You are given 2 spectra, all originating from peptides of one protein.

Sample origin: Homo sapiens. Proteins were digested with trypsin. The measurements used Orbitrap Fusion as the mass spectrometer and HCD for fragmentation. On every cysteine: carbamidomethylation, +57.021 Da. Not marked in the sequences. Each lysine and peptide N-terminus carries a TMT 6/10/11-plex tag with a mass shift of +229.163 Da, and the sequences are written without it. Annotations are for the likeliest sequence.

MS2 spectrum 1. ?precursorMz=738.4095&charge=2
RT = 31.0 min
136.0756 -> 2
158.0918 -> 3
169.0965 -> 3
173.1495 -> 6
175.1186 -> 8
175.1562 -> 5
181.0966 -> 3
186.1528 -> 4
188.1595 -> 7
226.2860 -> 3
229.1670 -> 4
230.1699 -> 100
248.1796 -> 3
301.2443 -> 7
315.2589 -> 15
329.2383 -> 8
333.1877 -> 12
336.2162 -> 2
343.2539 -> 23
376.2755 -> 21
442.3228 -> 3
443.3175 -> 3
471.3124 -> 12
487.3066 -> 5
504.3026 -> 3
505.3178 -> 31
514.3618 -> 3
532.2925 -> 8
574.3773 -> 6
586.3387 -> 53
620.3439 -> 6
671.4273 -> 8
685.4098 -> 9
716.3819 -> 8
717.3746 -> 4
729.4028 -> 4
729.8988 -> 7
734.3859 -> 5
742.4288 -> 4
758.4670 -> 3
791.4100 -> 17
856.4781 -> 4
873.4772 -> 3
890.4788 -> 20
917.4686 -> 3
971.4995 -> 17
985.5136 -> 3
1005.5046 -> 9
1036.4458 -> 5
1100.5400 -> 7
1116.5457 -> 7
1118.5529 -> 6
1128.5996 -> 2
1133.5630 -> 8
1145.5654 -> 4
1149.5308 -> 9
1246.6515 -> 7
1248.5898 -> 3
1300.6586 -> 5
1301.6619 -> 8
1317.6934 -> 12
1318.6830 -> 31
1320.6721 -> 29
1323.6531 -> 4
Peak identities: y1 376.2755; y2 505.3178; y3 620.3439; y4 734.3859; y5 791.4100; y6 890.4788; y7 1005.5046; y8 1133.5630; b1 343.2539; b2 471.3124; b3 586.3387; b4 685.4098; b5 742.4288; b6 856.4781; b7 971.4995; b8 1100.5400; y2-H2O 487.3066; y4-H2O 716.3819; y8-NH3 1116.5457; a1 315.2589; a2 443.3175; precursor-H2O++ 729.4028; precursor-NH3++ 729.8988; intact tag 230.1699
Rank 1: LQDVGNDEK
ID confidence: high, 99%
Other possibilities: none

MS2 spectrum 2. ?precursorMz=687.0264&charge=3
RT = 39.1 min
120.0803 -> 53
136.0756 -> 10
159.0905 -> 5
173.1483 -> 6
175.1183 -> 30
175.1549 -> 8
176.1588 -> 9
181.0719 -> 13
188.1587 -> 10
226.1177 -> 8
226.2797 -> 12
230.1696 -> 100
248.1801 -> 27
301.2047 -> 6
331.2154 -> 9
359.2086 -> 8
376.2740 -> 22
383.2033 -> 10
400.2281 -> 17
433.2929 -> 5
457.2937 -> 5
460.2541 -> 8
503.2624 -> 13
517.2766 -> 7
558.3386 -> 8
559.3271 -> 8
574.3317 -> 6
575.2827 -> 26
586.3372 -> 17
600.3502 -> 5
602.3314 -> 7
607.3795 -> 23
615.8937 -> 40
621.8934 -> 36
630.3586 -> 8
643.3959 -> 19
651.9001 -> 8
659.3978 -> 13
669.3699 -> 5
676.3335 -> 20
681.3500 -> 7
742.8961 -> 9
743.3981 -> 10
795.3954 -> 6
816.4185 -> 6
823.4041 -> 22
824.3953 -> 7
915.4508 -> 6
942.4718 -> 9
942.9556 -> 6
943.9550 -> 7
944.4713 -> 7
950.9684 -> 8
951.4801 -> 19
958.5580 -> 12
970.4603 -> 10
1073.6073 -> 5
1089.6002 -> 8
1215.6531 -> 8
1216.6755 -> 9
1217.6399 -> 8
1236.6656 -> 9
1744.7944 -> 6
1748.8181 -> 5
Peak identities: y1 175.1183; y3 400.2281; y6 958.5580; y7 1089.6002; y8 1236.6656; y10++ 742.8961; b1 331.2154; b2 460.2541; b3 575.2827; b4 676.3335; b5 823.4041; b6 970.4603; y3-NH3 383.2033; a6 942.4718; precursor-NH3+++ 681.3500; imm. F 120.0803; intact tag 230.1696; y10++ isotope 743.3981
Rank 1: TEDTFFMSNKPQR
ID confidence: high, 99%
Other possibilities: none

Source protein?
Centrosomal protein of 192 kDa (CEP192, Q8TEP8).